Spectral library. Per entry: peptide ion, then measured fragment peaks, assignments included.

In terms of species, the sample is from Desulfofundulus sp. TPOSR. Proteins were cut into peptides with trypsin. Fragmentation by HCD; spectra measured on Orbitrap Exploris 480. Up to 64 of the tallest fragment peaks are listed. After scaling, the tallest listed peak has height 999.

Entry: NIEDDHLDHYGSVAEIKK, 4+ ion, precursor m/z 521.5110
- 102.056|210 imm(E)
- 110.072|245 imm(H)
- 114.092|100
- 120.082|136
- 129.103|999 y1-H2O
- 130.087|175 y1-NH3
- 136.076|623 imm(Y)
- 141.103|173
- 147.113|301 y1
- 155.118|94
- 183.115|208
- 200.140|893 a2
- 201.125|99
- 207.115|135
- 228.136|99 b2
- 242.189|133
- 275.210|203 y2
- 294.692|118 y5 2+
- 388.296|193 y3
- 408.670|98
- 413.134|118
- 416.262|221
- 422.670|130
- 431.673|128
- 472.268|114
- 484.206|125
- 495.503|116
- 495.752|151
- 497.785|114 y9 2+
- 499.209|114
- 507.795|217
- 512.210|145
- 513.276|948
- 515.338|292
- 517.339|179 y4
- 538.281|111
- 556.266|95
- 576.292|195 y15 3+
- 576.951|102
- 588.378|351 y5
- 607.294|133
- 613.297|658
- 616.761|93
- 619.304|391 y16 3+
- 622.628|105
- 622.970|124
- 656.999|106 y17 3+
- 661.276|109
- 670.287|144
- 681.783|99
- 682.276|127
- 715.454|141
- 725.286|94
- 726.312|146
- 734.814|159
- 735.302|106
- 774.478|124 y7
- 807.441|141
- 831.496|351 y8
- 843.514|111
- 844.327|102
- 862.351|106
- 933.451|147
- 994.568|115 y9
ID confidence: 0.99

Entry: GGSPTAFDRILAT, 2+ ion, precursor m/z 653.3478
- 102.056|131 y1-H2O
- 104.054|140
- 110.072|177
- 120.066|441 y1
- 120.082|248 imm(F)
- 129.103|441
- 136.076|315
- 156.078|74
- 157.135|103 internal LA-CO
- 159.092|83
- 171.114|155 internal PT-CO
- 173.093|242 y2-H2O
- 174.088|107 a3
- 181.098|155 internal PT-H2O
- 185.094|109 internal SP
- 185.130|176 internal LA
- 191.103|371 y2
- 199.109|211 internal PT
- 202.084|132 b3
- 252.136|81 internal PTA-H2O
- 268.132|82 internal SPT-H2O
- 270.146|93 internal PTA
- 286.141|86 internal SPT
- 286.178|84 y3-H2O
- 344.678|106
- 387.223|88
- 401.218|182
- 436.218|81
- 436.712|82
- 444.269|104
- 453.212|164 b6-H2O
- 457.762|254
- 484.268|74
- 487.263|79
- 487.762|109
- 492.755|128 b10-H2O 2+
- 493.281|289
- 501.759|107 b10 2+
- 521.809|106
- 543.802|146 y10-H2O 2+
- 552.808|756 y10 2+
- 558.295|103 b11 2+
- 573.374|133 y5
- 587.315|281 y11-H2O 2+
- 687.364|90
- 688.404|439 y6
- 717.308|90
- 787.446|82
- 801.432|80
- 835.471|916 y7
- 888.482|161
- 889.438|192
- 906.508|999 y8
- 914.510|172
- 974.510|137 a10
- 985.540|129
- 1002.509|310 b10
- 1007.555|789 y9
- 1017.543|237
- 1018.525|86
- 1087.591|188 y10-NH3
- 1104.609|428 y10
- 1115.597|429 b11
- 1186.629|165 b12
ID confidence: 0.99

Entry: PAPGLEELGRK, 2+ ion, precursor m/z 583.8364
- 101.072|27
- 102.056|30 imm(E)
- 104.053|80
- 110.072|27
- 120.082|32
- 129.103|131 y1-H2O
- 133.032|49
- 136.077|43
- 141.103|111 a2
- 147.114|35 y1
- 150.059|234
- 155.083|40
- 157.134|171
- 169.098|120 b2
- 185.130|86
- 185.166|103
- 187.145|314
- 213.161|63
- 215.140|123
- 263.144|93
- 408.704|33
- 432.176|30
- 435.742|41
- 443.239|97
- 444.225|42
- 451.262|28 y8 2+
- 473.322|30 y4
- 495.263|37
- 499.787|999 y9 2+
- 535.309|101 y10 2+
- 542.260|38
- 560.270|108
- 574.275|43
- 589.301|34
- 602.366|40 y5
- 620.277|34
- 673.298|75
- 691.311|173
- 711.342|55
- 731.409|82 y6
- 737.340|55
- 739.437|37
- 740.442|90
- 786.386|27
- 804.395|109
- 816.402|60
- 822.409|31
- 824.423|52
- 834.407|70
- 852.369|60
- 869.428|28
- 870.458|34
- 877.447|30
- 887.433|111
- 901.509|83 y8
- 905.444|296
- 935.458|34
- 953.453|207
- 981.392|84
- 998.567|238 y9
- 1000.519|28
- 1018.531|38
- 1066.541|29
- 1069.601|30 y10
ID confidence: 0.99

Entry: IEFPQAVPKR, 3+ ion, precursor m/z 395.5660
- 101.072|29 imm(Q)
- 102.056|55 imm(E)
- 110.072|28
- 115.087|48
- 120.082|194 imm(F)
- 129.103|74
- 134.046|24
- 136.077|30
- 143.119|25
- 143.329|21
- 166.087|35
- 175.120|166 y1
- 198.126|55 internal PQ-CO
- 199.182|21
- 200.638|48 y3 2+
- 215.140|264 a2
- 217.136|54 internal FP-CO
- 226.121|151 internal PQ
- 226.157|35 internal PK
- 230.131|42
- 231.113|104
- 243.135|187 b2
- 244.134|22
- 245.132|43 internal FP
- 248.141|42
- 249.125|133 internal EF-CO
- 257.653|94
- 267.113|21
- 277.119|35 internal EF
- 297.156|94 internal PQA
- 303.126|24
- 304.163|34
- 340.716|42
- 341.209|69 y6-NH3 2+
- 344.203|24
- 349.722|37 y6 2+
- 356.864|21
- 358.160|31
- 373.192|40 internal FPQ
- 380.729|73
- 381.235|31
- 383.246|23 y3-NH3
- 386.215|56
- 389.733|49 y7-NH3 2+
- 398.248|999 y7 2+
- 400.269|350 y3
- 417.250|32
- 457.227|21
- 471.783|206 y8 2+
- 476.601|19
- 499.337|108 y4
- 514.300|194
- 527.304|21 y9-H2O 2+
- 548.274|25
- 555.245|24
- 564.284|36
- 570.374|399 y5
- 677.341|31
- 681.391|28
- 682.411|25
- 686.355|32 b6
- 698.435|266 y6
- 795.490|207 y7
- 1161.156|23
ID confidence: 0.99

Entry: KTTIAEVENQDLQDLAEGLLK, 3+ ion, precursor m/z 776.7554
- 101.072|133 imm(Q)
- 102.056|151 imm(E)
- 120.081|161
- 129.103|351 y1-H2O
- 136.077|292
- 169.134|207
- 185.165|102
- 197.130|259
- 201.124|138
- 260.198|109 y2
- 328.225|270
- 430.303|143 y4
- 444.284|98 b4
- 484.771|144 y9-H2O 2+
- 559.349|198 y5
- 589.196|84
- 615.308|108 b11 2+
- 630.385|247 y6
- 638.086|90
- 644.364|348 b6
- 666.859|164
- 667.113|115
- 697.189|88
- 722.741|135
- 727.385|138
- 729.374|93
- 739.075|90
- 741.738|95
- 743.450|450
- 744.444|119
- 750.858|94
- 765.358|143
- 770.704|96
- 771.409|135
- 772.429|100
- 842.465|135
- 843.410|115
- 850.451|171
- 858.499|654 y8
- 872.474|271 b8
- 873.466|102
- 883.461|122
- 888.810|999
- 913.512|116
- 926.492|553
- 935.137|147
- 969.530|265 y9-NH3
- 986.559|517 y9
- 987.549|237
- 1026.550|117
- 1099.640|136 y10
- 1112.100|147
- 1212.574|139 b11-NH3
- 1214.664|222 y11
- 1229.610|254 b11
- 1332.703|135
- 1333.207|244
- 1342.697|120 b12
ID confidence: 0.99